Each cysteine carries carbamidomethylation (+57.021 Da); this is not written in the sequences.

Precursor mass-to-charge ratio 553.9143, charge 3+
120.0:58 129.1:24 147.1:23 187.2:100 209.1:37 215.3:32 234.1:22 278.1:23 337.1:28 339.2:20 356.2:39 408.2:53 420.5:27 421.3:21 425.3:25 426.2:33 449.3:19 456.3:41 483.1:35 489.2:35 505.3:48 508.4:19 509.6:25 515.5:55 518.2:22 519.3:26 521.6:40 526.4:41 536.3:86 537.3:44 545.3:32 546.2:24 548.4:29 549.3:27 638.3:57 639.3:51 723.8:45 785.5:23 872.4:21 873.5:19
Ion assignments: 120.0: imm. F | 129.1: y1-18 | 147.1: y1 | 187.2: a2 | 215.3: b2 | 234.1: y2 | 408.2: y4 | 519.3: y5-18 | 521.6: p-98(3+) | 638.3: y6 | 723.8: y13(2+) | 785.5: y7 | 872.4: y8
Sequences that fit:
1) TIAHS(ph)PTSFTESSSK (prob. 80%)
2) TIAHSPT(ph)SFTESSSK (prob. 10%)
Taxon: Homo sapiens; Neutral mass: 1658.721 Da

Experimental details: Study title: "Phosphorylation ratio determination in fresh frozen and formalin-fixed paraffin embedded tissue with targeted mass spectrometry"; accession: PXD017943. Organism: Homo sapiens. Sample conditions: material: formalin-fixed paraffin-embedded brain tissue; clinical group: glioblastoma multiforme. The experiment used Orbitrap Fusion Lumos as its mass spectrometer. Fragment m/z values are accurate only to about 0.5.